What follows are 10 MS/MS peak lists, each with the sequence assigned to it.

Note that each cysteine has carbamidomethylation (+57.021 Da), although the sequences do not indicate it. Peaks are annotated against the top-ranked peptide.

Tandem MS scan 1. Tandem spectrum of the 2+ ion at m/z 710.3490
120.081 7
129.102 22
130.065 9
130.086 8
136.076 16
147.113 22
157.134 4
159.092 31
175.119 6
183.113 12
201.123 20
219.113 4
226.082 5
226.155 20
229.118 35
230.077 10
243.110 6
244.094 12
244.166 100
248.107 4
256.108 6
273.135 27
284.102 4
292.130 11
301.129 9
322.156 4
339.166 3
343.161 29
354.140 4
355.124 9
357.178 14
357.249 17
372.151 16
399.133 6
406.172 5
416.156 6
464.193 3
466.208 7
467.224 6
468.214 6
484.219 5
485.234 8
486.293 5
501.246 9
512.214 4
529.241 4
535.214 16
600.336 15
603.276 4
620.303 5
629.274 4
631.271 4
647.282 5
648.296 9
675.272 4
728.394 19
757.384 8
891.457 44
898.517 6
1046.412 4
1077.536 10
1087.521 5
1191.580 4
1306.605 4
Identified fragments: {"y1": 147.11, "y2": 244.17, "y3": 357.25, "y4": 486.29, "y5": 600.34, "y6": 728.39, "y7": 891.46, "y8": 1077.54, "y9": 1191.58, "y10": 1306.61, "b2": 229.12, "b3": 343.16, "b4": 529.24, "y1-H2O": 129.10, "y1-NH3": 130.09, "y2-H2O": 226.16, "b4-NH3": 512.21, "b5-NH3": 675.27, "a2": 201.12, "a4": 501.25, "int(NE-H2O)": 226.08, "int(DN)": 230.08, "int(QN)": 243.11, "int(NE)": 244.09, "int(NW-CO)": 273.14, "int(YQ)": 292.13, "int(NW)": 301.13, "int(NEL-H2O)": 339.17, "int(QNE-H2O)": 354.14, "int(NEL)": 357.18, "int(QNE)": 372.15, "int(YQN)": 406.17, "int(DNW)": 416.16, "int(NWY)": 464.19, "int(QNEL)": 485.23, "int(YQNE)": 535.21, "immonium Y": 136.08, "immonium W": 159.09}
Suggested sequence: LDNWYQNELPK, probability 0.99
Calculated mass: 1418.6830 Da

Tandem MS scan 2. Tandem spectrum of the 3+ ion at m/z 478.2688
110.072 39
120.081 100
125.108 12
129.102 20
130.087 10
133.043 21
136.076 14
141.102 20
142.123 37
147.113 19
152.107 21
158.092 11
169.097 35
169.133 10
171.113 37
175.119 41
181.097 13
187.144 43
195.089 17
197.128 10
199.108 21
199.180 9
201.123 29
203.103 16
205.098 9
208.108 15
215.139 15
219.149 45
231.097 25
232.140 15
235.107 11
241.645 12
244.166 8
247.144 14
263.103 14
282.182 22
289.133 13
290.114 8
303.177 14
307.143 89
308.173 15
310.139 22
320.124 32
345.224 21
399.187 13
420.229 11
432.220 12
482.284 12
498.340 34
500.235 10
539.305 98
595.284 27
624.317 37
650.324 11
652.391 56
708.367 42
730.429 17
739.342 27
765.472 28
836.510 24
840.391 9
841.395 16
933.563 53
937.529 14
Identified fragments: {"y1": 175.12, "y2": 232.14, "y3": 345.22, "y4": 482.28, "y4^2": 241.65, "y5": 539.31, "y6": 652.39, "y7": 765.47, "y8": 836.51, "y9": 933.56, "b2": 199.11, "b5": 500.24, "y1-NH3": 158.09, "b2-H2O": 181.10, "a2": 171.11, "int(PAL)": 282.18, "int(IGH)": 308.17, "int(PTEA)": 399.19, "immonium H": 110.07}
Suggested sequence: TPTEAPALIGHIGR, probability 0.99
Calculated mass: 1431.7834 Da

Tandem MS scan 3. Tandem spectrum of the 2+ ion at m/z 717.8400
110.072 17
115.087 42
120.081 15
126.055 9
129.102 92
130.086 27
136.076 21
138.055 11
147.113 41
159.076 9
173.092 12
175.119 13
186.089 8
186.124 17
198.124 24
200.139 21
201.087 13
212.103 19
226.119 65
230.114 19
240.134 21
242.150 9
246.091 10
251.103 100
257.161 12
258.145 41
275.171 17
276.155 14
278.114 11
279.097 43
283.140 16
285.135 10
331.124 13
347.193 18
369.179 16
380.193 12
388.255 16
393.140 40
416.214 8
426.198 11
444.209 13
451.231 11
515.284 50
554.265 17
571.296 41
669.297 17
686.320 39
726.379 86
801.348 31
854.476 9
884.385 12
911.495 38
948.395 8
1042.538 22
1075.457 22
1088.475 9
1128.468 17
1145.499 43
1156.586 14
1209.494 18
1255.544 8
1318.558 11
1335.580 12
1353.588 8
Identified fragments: {"y1": 147.11, "y2": 276.16, "y3": 347.19, "y5": 515.28, "y7": 726.38, "y8": 854.48, "y9": 911.50, "y10": 1042.54, "y11": 1156.59, "b2": 279.10, "b3": 393.14, "b10": 1088.48, "y1-H2O": 129.10, "y1-NH3": 130.09, "y2-H2O": 258.15, "a2": 251.10, "int(PAA)": 240.13, "int(NPA)": 283.14, "int(PAAE)": 369.18, "int(PNPA)": 380.19, "int(PNPAA)": 451.23, "immonium Y": 136.08}
Suggested sequence: DYNMGKPNPAAEK, probability 0.99
Calculated mass: 1433.6609 Da

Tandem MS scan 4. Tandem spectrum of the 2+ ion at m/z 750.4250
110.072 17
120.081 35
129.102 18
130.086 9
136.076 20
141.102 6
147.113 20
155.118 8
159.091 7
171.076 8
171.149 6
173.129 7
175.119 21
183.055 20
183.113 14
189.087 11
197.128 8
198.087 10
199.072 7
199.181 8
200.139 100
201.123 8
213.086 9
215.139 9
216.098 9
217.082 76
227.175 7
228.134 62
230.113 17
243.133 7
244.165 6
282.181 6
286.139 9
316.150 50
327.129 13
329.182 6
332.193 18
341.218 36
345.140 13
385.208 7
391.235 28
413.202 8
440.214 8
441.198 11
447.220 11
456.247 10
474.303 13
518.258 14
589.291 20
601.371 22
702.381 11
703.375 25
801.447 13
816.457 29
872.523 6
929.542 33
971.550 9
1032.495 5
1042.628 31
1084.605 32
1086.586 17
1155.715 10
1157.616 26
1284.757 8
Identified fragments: {"y1": 175.12, "y4": 474.30, "y6": 703.38, "y7": 816.46, "y8": 929.54, "y9": 1042.63, "y10": 1155.72, "y11": 1284.76, "b2": 216.10, "b3": 345.14, "b2-H2O": 198.09, "b2-NH3": 199.07, "b3-H2O": 327.13, "b4-H2O": 440.21, "b4-NH3": 441.20, "int(LIN)": 341.22, "int(LIND)": 456.25}
Suggested sequence: QSEILLINDVISR, probability 0.99
Calculated mass: 1498.8355 Da

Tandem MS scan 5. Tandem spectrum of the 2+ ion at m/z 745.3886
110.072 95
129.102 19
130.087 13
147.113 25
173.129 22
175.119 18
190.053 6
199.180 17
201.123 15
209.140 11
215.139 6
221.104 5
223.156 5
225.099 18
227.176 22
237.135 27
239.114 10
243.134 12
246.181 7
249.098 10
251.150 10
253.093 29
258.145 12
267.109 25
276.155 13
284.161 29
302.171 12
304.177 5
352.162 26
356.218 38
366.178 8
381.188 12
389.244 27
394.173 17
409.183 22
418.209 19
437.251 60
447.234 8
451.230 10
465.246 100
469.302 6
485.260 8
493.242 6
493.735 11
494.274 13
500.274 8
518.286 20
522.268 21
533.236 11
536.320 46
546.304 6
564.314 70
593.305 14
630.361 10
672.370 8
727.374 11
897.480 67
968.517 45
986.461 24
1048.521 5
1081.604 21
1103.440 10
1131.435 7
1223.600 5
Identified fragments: {"y1": 175.12, "y6": 672.37, "y8": 897.48, "y9": 968.52, "y10": 1081.60, "b4": 409.18, "b5": 522.27, "b6": 593.31, "a4": 381.19, "a5": 494.27, "int(AEHL)": 451.23, "immonium H": 110.07}
Suggested sequence: AAEHLAPQPADLTR, probability 0.90
Calculated mass: 1488.7685 Da
Source protein: Vinculin (LOC118280713, A0A9R0DJB7)

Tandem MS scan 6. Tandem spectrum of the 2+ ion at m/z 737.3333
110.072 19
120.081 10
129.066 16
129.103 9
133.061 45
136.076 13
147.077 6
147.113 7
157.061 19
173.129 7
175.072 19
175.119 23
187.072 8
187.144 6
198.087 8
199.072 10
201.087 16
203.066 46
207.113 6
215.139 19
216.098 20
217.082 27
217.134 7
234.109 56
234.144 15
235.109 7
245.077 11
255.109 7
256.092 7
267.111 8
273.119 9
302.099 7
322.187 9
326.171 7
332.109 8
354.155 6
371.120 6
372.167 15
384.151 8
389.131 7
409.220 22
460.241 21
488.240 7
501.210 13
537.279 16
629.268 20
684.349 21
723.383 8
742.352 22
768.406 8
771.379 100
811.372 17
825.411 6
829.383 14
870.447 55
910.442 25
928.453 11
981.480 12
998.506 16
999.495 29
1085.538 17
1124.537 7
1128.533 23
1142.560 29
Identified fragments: {"y1": 175.12, "y2": 322.19, "y3": 409.22, "y4": 537.28, "y5": 684.35, "y6": 771.38, "y7": 870.45, "y8": 998.51, "y9": 1085.54, "y10": 1142.56, "b2": 203.07, "b3": 332.11, "b4": 389.13, "y8-NH3": 981.48, "b4-H2O": 371.12, "a2": 175.07, "int(GSQ-H2O)": 255.11, "int(GSQ)": 273.12, "int(DEG)": 302.10, "immonium F": 120.08}
Suggested sequence: SDEGSQVSFQSFR, probability 0.99
Calculated mass: 1472.6532 Da

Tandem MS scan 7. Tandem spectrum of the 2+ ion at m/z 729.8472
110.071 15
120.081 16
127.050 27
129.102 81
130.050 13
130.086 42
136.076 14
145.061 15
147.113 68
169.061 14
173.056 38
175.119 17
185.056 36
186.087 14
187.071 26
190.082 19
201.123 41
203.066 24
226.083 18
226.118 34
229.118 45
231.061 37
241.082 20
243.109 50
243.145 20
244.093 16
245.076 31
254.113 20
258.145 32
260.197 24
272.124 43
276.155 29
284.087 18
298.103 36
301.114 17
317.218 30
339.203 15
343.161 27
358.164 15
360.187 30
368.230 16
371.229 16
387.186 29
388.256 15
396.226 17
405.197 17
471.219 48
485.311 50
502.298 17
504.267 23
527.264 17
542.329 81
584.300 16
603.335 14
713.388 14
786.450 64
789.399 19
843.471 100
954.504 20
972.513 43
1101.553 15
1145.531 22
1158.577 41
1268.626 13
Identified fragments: {"y1": 147.11, "y2": 260.20, "y3": 317.22, "y4": 388.26, "y5": 485.31, "y6": 542.33, "y8": 786.45, "y9": 843.47, "y10": 972.51, "y11": 1101.55, "y12": 1158.58, "b2": 173.06, "b3": 301.11, "y1-H2O": 129.10, "y1-NH3": 130.09, "y4-NH3": 371.23, "y10-H2O": 954.50, "y13-H2O": 1268.63, "b3-NH3": 284.09, "a2": 145.06, "int(GPA)": 226.12, "int(PAGI)": 339.20, "int(PFGPAG)": 527.26, "immonium F": 120.08}
Suggested sequence: GDQGEEGPFGPAGIK, probability 0.99
Calculated mass: 1457.6787 Da

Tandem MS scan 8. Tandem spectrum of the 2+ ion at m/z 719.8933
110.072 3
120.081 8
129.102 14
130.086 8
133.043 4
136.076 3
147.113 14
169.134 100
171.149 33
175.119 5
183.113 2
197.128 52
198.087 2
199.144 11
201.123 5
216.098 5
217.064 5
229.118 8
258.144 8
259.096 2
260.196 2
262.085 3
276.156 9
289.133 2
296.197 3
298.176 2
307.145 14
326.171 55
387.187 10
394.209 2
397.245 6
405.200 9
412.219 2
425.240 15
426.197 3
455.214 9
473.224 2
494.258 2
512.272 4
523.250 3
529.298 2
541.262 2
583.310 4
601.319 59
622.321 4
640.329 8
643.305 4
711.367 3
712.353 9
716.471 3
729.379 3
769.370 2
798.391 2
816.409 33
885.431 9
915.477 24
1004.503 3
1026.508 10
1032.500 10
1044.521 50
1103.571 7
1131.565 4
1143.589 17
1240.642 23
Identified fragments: {"y1": 147.11, "y2": 276.16, "y3": 405.20, "y5": 601.32, "y6": 729.38, "y7": 816.41, "y8": 915.48, "y9": 1044.52, "y10": 1143.59, "y11": 1240.64, "b2": 199.14, "b3": 296.20, "y1-H2O": 129.10, "y1-NH3": 130.09, "y2-H2O": 258.14, "y3-H2O": 387.19, "y5-H2O": 583.31, "y6-NH3": 712.35, "y9-H2O": 1026.51, "a2": 171.15, "int(VP-CO)": 169.13, "int(VP)": 197.13, "int(SQ-H2O)": 198.09, "int(VE-CO)": 201.12, "int(SQ)": 216.10, "int(VE)": 229.12, "int(PVE)": 326.17, "int(VSQP)": 412.22, "int(VPVE)": 425.24, "int(PVEE)": 455.21, "int(PVEVS)": 512.27, "int(PVEVSQ)": 640.33}
Suggested sequence: VVPVEVSQPVEEK, probability 0.99
Calculated mass: 1437.7715 Da

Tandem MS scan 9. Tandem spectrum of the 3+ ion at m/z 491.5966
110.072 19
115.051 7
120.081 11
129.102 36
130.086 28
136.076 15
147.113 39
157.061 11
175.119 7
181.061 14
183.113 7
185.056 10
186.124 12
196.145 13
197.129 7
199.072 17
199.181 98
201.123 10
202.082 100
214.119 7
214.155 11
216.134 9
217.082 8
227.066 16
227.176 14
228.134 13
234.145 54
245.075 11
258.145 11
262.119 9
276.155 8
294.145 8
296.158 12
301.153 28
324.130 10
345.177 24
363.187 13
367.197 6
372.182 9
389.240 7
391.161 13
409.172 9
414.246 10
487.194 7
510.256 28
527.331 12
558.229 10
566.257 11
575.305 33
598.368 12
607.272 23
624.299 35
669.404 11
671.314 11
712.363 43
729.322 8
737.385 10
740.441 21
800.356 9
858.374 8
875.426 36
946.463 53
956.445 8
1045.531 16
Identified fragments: {"y1": 147.11, "y2": 276.16, "y3": 389.24, "y5": 575.31, "y6": 712.36, "y7": 875.43, "y8": 946.46, "y9": 1045.53, "b2": 227.18, "y1-H2O": 129.10, "y1-NH3": 130.09, "y2-H2O": 258.15, "a2": 199.18, "int(SNV)": 301.15, "int(HGE)": 324.13, "int(YHGE)": 487.19, "immonium H": 110.07, "immonium Y": 136.08}
Suggested sequence: IISNVAYHGELEK, probability 0.99
Calculated mass: 1471.7671 Da

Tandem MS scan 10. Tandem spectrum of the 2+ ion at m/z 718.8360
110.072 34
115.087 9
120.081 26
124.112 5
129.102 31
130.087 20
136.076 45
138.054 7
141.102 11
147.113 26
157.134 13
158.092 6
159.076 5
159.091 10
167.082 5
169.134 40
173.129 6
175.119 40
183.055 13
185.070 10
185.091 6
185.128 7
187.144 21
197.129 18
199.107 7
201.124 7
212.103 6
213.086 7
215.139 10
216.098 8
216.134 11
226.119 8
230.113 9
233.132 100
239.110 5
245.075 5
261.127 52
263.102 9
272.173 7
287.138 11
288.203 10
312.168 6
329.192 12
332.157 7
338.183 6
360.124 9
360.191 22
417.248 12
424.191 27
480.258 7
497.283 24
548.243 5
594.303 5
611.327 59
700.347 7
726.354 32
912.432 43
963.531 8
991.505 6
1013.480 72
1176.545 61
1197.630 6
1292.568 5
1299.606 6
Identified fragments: {"y1": 175.12, "y2": 272.17, "y3": 329.19, "y5": 497.28, "y6": 611.33, "y7": 726.35, "y8": 912.43, "y9": 1013.48, "y10": 1176.55, "b2": 261.13, "b3": 424.19, "y1-NH3": 158.09, "y3-NH3": 312.17, "y5-NH3": 480.26, "y6-NH3": 594.30, "b2-CH4SO": 197.13, "b3-CH4SO": 360.19, "a2": 233.13, "int(NP)": 212.10, "int(PAG)": 226.12, "immonium Y": 136.08, "immonium W": 159.09}
Suggested sequence: M(+15.99)LYTWDNPAGPR, probability 0.99
Calculated mass: 1435.6554 Da

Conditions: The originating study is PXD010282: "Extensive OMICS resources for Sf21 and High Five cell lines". The study's record names Spodoptera frugiperda and Trichoplusia ni. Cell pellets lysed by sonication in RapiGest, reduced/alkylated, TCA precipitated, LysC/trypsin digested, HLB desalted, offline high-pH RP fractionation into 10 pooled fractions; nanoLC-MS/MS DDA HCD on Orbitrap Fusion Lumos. Proteins were proteolysed with trypsin. Note that fragments of known charge are reported as if singly charged.